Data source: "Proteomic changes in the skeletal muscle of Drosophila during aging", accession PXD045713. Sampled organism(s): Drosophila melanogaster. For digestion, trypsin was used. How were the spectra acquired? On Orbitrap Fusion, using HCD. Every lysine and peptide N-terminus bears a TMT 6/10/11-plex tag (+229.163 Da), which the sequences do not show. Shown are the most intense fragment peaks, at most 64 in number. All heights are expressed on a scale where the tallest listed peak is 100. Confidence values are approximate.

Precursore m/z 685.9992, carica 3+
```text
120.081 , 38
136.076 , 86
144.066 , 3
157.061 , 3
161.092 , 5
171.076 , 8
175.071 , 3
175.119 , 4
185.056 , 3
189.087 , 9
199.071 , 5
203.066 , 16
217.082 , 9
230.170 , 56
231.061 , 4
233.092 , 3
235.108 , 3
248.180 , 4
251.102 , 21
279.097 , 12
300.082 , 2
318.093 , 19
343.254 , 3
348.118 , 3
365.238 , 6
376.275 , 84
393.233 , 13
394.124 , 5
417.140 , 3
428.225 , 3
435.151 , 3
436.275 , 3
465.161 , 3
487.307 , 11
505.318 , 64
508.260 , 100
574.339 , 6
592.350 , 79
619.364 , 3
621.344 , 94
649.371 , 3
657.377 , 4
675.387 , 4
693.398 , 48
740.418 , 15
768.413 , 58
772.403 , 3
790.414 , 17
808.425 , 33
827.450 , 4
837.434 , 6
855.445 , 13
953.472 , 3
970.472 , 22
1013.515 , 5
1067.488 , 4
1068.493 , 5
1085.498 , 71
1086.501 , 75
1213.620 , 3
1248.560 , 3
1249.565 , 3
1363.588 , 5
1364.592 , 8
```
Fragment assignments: 508.260: b2 | 621.344: b3 | 136.076: immonium Y | 376.275: y1 | 592.350: y3 | 1086.501: b7 isotope | 1085.498: b7 | 505.318: y2 | 768.413: b4 | 230.170: cleaved tag | 693.398: y4 | 120.081: immonium F | 808.425: y5 | 970.472: b6 | 251.102: internal DY-CO | 318.093: internal SDD | 790.414: y5-H2O | 203.066: internal SD | 740.418: a4 | 855.445: b5 | 393.233: b1 | 279.097: internal DY | 487.307: y2-H2O | 189.087: internal TS | 217.082: internal DT | 171.076: internal TS-H2O | 1364.592: b9 isotope | 837.434: b5-H2O | 574.339: y3-H2O | 365.238: a1 | 1363.588: b9 | 1068.493: b7-H2O isotope | 394.124: internal DDY | 161.092: internal TS-CO | 199.071: internal DT-H2O | 231.061: internal DD | 675.387: y4-H2O | 1067.488: b7-H2O | 827.450: a5 | 953.472: y6-H2O | 175.071: internal SD-CO | 465.161: internal FSDD | 1249.565: b8 isotope | 235.108: internal FS | 1248.560: b8 | 185.056: internal SD-H2O | 300.082: internal SDD-H2O
Candidate: YDLFSDDYDTSEK (near certain, 99%)
Formula: C86[13C]8H136N16[15N]2O33
Precursor mass error: +1.5 ppm
Matched intensity: 96%
Bond coverage: 12 of 12
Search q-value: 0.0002
Source protein: phosphoinositide 5-phosphatase (Synj, Q5U0V7)
Protein positions: 796-808
Observed mass: 2054.976 Da
Residues the ladder does not order: none